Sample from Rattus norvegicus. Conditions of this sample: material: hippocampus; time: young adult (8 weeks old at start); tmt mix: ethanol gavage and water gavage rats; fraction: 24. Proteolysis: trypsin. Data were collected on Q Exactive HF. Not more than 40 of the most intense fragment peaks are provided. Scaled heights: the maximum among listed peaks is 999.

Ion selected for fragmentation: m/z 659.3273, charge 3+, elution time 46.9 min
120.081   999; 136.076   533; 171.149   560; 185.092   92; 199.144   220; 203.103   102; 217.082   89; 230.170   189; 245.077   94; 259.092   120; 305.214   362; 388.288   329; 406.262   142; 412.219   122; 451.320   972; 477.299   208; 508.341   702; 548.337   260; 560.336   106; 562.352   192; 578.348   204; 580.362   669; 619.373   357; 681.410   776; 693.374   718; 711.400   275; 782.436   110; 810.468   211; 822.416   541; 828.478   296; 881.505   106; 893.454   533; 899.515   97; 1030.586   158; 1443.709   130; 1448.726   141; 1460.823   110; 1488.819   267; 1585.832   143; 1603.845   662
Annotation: 451.32 is y1 | 580.36 is y2 | 681.41 is y3 | 828.48 is y4 | 899.52 is y5 | 199.14 is b2 | 562.35 is y2-H2O | 810.47 is y4-H2O | 881.51 is y5-H2O | 171.15 is a2 | 120.08 is immonium F | 305.21 is whole tag
First choice: VVSSTSEEEEAFTEK(+304.21)
Conf.: high
Runners-up: nothing close
Modified residues: a TMTpro tag on K15; Error: +0.3 ppm; Intensity explained: 42%; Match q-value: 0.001; Protein: Oxidation resistance protein 1 (Oxr1, Q4V8B0); Location: 192-206; Residues whose order the peaks leave open: S3-E10